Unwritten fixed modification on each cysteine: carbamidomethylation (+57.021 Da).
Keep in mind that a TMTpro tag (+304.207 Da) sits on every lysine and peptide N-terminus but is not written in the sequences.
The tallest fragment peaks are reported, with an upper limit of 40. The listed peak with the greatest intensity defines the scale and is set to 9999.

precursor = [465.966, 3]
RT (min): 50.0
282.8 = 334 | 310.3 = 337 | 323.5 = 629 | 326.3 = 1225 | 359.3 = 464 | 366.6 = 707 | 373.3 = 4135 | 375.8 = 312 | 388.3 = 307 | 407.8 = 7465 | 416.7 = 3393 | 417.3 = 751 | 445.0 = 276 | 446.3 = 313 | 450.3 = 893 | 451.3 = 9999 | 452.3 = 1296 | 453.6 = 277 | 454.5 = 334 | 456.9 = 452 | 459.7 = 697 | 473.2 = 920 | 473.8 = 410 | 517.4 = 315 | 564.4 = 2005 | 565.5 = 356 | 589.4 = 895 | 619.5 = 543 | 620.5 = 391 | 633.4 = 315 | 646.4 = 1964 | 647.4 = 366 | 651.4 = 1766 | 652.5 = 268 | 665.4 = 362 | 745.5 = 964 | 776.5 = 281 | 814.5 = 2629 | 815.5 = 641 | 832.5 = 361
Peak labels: 451.3 y1; 564.4 y2; 651.4 y3; 326.3 y3^2; 375.8 y4^2; 589.4 b3; 646.4 b4; 745.5 b5; 373.3 b5^2; 832.5 b6; 416.7 b6^2; 473.2 b7^2; 633.4 y3-H2O; 814.5 b6-H2O; 407.8 b6-H2O^2; 452.3 y1 iso1; 565.5 y2 iso1; 647.4 b4 iso1; 652.5 y3 iso1
Best candidate: NVAGVSLK
Est. probability: 99%
Molecular formula: C50[13C]14H112N12[15N]4O17; Monoisotopic mass: 1394.8742 Da; Share of listed intensity explained: 81%; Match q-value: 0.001; From protein: L-lactate dehydrogenase A chain (LDHA, P00338); Protein positions: 205-212; Protein's organism: Homo sapiens; Specificity: one end was not made by the enzyme

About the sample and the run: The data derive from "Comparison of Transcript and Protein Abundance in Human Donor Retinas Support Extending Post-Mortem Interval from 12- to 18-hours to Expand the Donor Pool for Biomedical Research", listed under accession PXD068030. Material from Homo sapiens was analysed. Recorded for this sample: material: retina (macular punch inferior to fovea); mixed in multiplex: post-mortem interval 12 h and 18 h, 7 donors; fraction: high pH fraction 30% acetonitrile. Protease for the digest: trypsin. MS2 spectra: CID, acquired on Orbitrap Eclipse. Fragment masses are of low resolution, good to about 0.5 m/z.